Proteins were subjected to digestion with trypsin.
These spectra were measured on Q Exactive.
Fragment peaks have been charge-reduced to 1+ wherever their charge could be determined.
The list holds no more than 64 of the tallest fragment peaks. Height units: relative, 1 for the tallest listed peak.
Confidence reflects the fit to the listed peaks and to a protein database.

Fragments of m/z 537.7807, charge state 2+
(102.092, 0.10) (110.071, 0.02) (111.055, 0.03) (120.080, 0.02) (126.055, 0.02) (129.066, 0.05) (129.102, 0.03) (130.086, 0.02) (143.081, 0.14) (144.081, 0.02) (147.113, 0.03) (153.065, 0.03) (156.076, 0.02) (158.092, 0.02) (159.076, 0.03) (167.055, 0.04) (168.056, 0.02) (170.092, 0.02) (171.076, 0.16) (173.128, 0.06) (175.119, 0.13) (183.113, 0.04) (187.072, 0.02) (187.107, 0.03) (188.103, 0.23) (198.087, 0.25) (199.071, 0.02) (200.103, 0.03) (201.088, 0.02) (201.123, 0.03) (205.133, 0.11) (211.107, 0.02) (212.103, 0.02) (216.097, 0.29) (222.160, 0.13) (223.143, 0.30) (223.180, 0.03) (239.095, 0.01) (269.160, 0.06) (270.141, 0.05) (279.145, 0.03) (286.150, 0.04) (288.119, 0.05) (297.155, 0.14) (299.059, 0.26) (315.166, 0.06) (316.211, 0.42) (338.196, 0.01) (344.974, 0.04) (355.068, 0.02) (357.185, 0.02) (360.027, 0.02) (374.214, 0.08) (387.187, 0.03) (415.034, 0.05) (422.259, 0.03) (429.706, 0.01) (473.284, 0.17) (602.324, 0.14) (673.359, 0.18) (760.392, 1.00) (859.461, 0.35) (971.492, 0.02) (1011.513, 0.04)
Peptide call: NTVSAEVAQR, confident
Modifications: none; Precursor neutral mass: 1073.547 Da; Residues the ladder does not order: N1-T2, A8-Q9
Ion assignments: 760.392 -> y(7) | 859.461 -> y(8) | 216.097 -> b(2) | 198.087 -> b(2)-H2O | 188.103 -> a(2) | 673.359 -> y(6) | 473.284 -> y(4) | 297.155 -> b(3)-H2O | 602.324 -> y(5) | 175.119 -> y(1) | 374.214 -> y(3) | 173.128 -> int TV-CO | 315.166 -> b(3) | 288.119 -> int SAE | 286.150 -> y(2)-NH3 | 183.113 -> int TV-H2O | 200.103 -> int AQ | 201.123 -> int TV | 387.187 -> int VSAE | 159.076 -> int SA | 187.107 -> int VS | 199.071 -> b(2)-NH3 | 357.185 -> y(3)-NH3 | 158.092 -> y(1)-NH3 | 201.088 -> int AE